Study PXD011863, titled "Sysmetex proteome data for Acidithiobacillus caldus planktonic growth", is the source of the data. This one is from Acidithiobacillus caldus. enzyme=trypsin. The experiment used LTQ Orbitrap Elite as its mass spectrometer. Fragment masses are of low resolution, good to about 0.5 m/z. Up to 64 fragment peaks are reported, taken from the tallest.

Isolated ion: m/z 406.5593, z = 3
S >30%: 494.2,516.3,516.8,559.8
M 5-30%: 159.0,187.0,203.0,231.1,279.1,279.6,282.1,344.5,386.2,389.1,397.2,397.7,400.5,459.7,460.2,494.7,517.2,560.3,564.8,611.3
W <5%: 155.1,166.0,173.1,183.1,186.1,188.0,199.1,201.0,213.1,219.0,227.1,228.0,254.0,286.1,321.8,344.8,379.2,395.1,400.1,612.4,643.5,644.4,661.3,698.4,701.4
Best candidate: VSLFVDPERR, 99%
Calculated mass: 1216.6564 Da
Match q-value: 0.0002
Protein match: Pyridoxine 5'-phosphate synthase (pdxJ, A0A1E7YQK4)
Protein positions: 128-137
Taxon: Acidithiobacillus caldus
Observed mass: 1216.656 Da
Order not fixed by the main ion series: V5-D6, E8-R10
Peak identities: a2 159.0; b2 187.0; y4 2+ 279.1; b3-H2O 282.1; y6 2+ 386.2; precursor-H2O 3+ 400.5; y7 2+ 459.7; y3 460.2; y8 2+ 516.3; y9 2+ 559.8; b6 661.3